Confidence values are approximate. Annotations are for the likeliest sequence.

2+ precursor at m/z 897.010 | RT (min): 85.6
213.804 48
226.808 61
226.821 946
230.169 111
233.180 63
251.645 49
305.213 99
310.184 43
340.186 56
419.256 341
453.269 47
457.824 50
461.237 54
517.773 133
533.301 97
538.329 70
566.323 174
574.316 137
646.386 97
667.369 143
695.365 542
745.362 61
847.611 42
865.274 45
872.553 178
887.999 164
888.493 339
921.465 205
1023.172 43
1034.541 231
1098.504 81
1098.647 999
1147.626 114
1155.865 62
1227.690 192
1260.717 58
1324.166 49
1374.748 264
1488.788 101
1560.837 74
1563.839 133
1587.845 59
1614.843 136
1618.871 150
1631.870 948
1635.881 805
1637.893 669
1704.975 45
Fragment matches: 533.301 [y5+], 646.386 [y6+], 872.553 [y8+], 1098.647 [y10+], 1227.690 [y11+], 1374.748 [y12+], 419.256 [b1+], 566.323 [b2+], 695.365 [b3+], 921.465 [b5+], 1034.541 [b6+], 1147.626 [b7+], 1260.717 [b8+], 538.329 [a2+], 667.369 [a3+], 887.999 [p-H2O++], 888.493 [p-NH3++], 340.186 [int. PEL], 453.269 [int. PELI], 305.213 [cleaved tag]
Call: [+304.2071]-NFEPELILSTAVR (99%)
Elemental formula: C75[13C]7H134N18[15N]2O24 | Calculated mass: 1792.0055 Da | Explained intensity: 46% | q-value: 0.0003 | From protein: histidine kinase (Bd3750, Q6MH15) | Residues: 423-435 | Species: Bdellovibrio bacteriovorus | Precursor neutral mass: 1792.005 Da

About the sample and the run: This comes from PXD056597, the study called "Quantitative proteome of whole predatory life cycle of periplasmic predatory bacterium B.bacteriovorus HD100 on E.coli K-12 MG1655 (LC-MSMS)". The sample was sourced from Bdellovibrio bacteriovorus HD100. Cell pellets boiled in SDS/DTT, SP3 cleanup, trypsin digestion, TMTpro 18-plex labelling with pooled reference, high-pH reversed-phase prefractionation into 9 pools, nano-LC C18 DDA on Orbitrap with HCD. The proteins had been digested by trypsin. Measured on Orbitrap Fusion Lumos.